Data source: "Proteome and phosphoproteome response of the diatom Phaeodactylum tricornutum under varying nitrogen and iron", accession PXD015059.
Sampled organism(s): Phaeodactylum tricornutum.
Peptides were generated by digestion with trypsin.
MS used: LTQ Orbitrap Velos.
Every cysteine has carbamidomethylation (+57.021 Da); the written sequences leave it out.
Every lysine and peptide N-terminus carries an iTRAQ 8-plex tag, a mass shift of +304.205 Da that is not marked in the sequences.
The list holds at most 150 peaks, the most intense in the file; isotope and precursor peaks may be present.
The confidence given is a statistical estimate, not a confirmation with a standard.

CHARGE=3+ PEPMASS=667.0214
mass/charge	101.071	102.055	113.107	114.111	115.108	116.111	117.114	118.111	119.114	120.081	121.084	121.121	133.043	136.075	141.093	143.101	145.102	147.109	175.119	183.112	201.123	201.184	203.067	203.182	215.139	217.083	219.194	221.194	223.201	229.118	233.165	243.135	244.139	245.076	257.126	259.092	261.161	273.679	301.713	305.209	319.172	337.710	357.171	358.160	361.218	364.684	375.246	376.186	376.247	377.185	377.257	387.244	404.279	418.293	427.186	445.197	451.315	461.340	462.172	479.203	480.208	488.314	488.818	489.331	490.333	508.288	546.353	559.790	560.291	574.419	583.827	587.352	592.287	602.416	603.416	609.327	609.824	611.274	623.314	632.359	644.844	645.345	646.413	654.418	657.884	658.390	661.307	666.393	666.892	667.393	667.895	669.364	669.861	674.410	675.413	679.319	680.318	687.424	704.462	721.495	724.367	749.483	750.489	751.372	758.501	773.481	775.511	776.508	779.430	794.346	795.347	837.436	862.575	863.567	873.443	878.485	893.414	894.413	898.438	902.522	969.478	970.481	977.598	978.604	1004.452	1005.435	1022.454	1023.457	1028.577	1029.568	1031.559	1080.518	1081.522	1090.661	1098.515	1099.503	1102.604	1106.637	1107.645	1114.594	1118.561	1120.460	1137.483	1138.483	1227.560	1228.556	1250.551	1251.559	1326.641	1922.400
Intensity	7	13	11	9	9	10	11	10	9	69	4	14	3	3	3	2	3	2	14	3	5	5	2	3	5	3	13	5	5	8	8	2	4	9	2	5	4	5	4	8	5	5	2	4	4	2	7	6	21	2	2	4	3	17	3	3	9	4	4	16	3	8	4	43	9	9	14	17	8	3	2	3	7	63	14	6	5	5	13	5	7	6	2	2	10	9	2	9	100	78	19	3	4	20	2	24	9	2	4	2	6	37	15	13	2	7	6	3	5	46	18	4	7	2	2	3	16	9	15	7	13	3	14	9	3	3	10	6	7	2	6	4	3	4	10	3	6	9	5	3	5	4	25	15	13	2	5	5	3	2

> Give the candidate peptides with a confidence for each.
AIIFIDEVDSLCGSR
Reliability: near certain
Competing matches: n/a

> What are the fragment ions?
| m/z | ion |
|---|---|
| 102.055 | Imm-E |
| 113.107 | tag reporter |
| 114.111 | tag reporter |
| 115.108 | tag reporter |
| 116.111 | tag reporter |
| 117.114 | tag reporter |
| 118.111 | tag reporter |
| 119.114 | tag reporter |
| 121.121 | tag reporter |
| 133.043 | Imm-C(cam) |
| 175.119 | y1 |
| 183.112 | internal SL-H2O |
| 201.123 | internal SL |
| 203.067 | internal DS |
| 217.083 | internal DE-CO |
| 229.118 | internal ID |
| 233.165 | internal IF-CO |
| 244.139 | y2-H2O |
| 245.076 | internal DE |
| 261.161 | internal IF |
| 319.172 | y3 |
| 358.160 | internal IDE |
| 376.186 | internal FID |
| 376.247 | b1 |
| 461.340 | a2 |
| 462.172 | y4-NH3 |
| 479.203 | y4 |
| 480.208 | y4 isotope |
| 489.331 | b2 |
| 490.333 | b2 isotope |
| 574.419 | a3 |
| 592.287 | y5 |
| 602.416 | b3 |
| 603.416 | b3 isotope |
| 661.307 | y6-H2O |
| 679.319 | y6 |
| 680.318 | y6 isotope |
| 721.495 | a4 |
| 749.483 | b4 |
| 750.489 | b4 isotope |
| 794.346 | y7 |
| 795.347 | y7 isotope |
| 862.575 | b5 |
| 893.414 | y8 |
| 894.413 | y8 isotope |
| 977.598 | b6 |
| 978.604 | b6 isotope |
| 1004.452 | y9-H2O |
| 1005.435 | y9-NH3 |
| 1022.454 | y9 |
| 1023.457 | y9 isotope |
| 1106.637 | b7 |
| 1107.645 | b7 isotope |
| 1120.460 | y10-NH3 |
| 1137.483 | y10 |
| 1138.483 | y10 isotope |

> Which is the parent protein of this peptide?
vesicle-fusing ATPase (PHATRDRAFT_30898, B7GCY6), residues 220 to 234.

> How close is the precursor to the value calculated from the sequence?
Since the calculated m/z is 667.0206, the error works out to +1.2 ppm.

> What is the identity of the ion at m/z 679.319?
The peak at m/z 679.319 is assigned to y6, which represents the last 6 residues (SLCGSR), charge 1+.

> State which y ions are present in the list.
y1, y3, y4, y5, y6, y7, y8, y9 and y10.